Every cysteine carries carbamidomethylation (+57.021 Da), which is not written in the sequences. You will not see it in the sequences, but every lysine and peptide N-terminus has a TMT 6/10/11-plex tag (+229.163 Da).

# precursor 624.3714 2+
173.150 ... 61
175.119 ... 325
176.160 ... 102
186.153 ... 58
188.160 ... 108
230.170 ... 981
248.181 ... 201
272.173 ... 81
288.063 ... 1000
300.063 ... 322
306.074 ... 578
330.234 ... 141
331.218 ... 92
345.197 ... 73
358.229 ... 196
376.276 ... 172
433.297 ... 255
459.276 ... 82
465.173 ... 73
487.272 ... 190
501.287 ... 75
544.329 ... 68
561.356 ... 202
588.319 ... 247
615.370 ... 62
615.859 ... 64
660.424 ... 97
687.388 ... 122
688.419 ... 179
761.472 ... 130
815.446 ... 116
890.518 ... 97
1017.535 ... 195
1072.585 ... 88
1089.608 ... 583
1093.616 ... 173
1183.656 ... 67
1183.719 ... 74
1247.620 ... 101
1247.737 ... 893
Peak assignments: intact tag (230.170), a(1) (330.234), b(1) (358.229), y(1) (376.276), y(2) (433.297), a(2) (459.276), b(2) (487.272), y(3)-NH3 (544.329), y(3) (561.356), b(3) (588.319), precursor-H2O^2+ (615.370), precursor-NH3^2+ (615.859), y(4) (660.424), b(4) (687.388), y(5) (761.472), b(5) (815.446), y(6) (890.518), precursor (1247.737)
Rank 1: QETVQGK
Certainty: 99%
Chemical formula: C48[13C]8H96N12[15N]2O17 | Explained intensity: 47% | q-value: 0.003 | Observed mass: 1246.728 Da | Order not shown by the fragments: none

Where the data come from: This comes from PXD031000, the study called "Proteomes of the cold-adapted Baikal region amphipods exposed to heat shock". The sample: organism: Eulimnogammarus cyaneus; material: whole body; mixed conditions: heat shock (24.6 °C, 24 h), control 6 °C before and after exposition, pooled reference. Digestion: trypsin. The mass spectrometer was Q Exactive. Fragment peaks have been charge-reduced to 1+ wherever their charge could be determined.